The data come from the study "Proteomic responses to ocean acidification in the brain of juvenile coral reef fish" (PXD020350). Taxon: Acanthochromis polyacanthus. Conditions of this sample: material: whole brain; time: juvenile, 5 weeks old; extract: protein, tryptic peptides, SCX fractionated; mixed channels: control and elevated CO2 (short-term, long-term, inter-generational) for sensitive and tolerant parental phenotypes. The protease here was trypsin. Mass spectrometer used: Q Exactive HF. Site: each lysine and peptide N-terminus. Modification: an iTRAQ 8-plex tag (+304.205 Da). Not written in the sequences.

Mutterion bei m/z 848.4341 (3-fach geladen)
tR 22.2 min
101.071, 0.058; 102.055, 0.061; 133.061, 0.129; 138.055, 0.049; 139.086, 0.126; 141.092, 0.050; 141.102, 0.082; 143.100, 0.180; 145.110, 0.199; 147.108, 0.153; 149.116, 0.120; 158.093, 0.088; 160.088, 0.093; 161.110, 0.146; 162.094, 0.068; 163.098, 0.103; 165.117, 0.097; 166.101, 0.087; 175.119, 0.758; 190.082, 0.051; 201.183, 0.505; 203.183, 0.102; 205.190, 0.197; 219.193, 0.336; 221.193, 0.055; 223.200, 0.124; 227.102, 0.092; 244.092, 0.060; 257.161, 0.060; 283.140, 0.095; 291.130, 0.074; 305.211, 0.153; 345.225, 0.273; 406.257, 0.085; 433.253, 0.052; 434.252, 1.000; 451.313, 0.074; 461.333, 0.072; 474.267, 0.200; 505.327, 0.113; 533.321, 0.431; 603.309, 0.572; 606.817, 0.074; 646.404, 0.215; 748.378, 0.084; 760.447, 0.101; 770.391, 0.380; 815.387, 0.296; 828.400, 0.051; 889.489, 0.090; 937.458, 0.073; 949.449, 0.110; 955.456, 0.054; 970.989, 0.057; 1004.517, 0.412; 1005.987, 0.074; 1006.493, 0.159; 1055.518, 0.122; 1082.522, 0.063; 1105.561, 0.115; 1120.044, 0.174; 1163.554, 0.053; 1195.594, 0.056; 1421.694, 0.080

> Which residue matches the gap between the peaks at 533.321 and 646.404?
The difference is 113.083, which corresponds to leucine or isoleucine (L/I), residue mass 113.084.

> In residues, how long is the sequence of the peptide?
The peptide has 19 residues.

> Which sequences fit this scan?
EVLNEDTPELQRPDEEAVR
Estimated confidence: 0.99
Alternatives: nothing close

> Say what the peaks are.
{"434.252": "b1", "175.119": "y1", "603.309": "y5", "533.321": "b2", "1004.517": "b6", "770.391": "y13++", "815.387": "y7", "345.225": "y3", "646.404": "b3", "474.267": "y4", "1006.493": "y17++ isotope", "305.211": "intact tag", "1055.518": "y18++", "1105.561": "b7", "505.327": "a2", "949.449": "y16++", "760.447": "b4", "227.102": "int PE", "889.489": "b5", "158.093": "y1-NH3", "406.257": "a1", "1421.694": "y12-NH3", "1005.987": "y17++", "606.817": "y10++", "1082.522": "y9-NH3", "102.055": "immonium E", "244.092": "int NE", "257.161": "y2-NH3", "101.071": "immonium Q", "970.989": "b14++", "1195.594": "y10-NH3"}

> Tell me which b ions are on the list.
b1, b2, b3, b4, b5, b6, b7 and b14.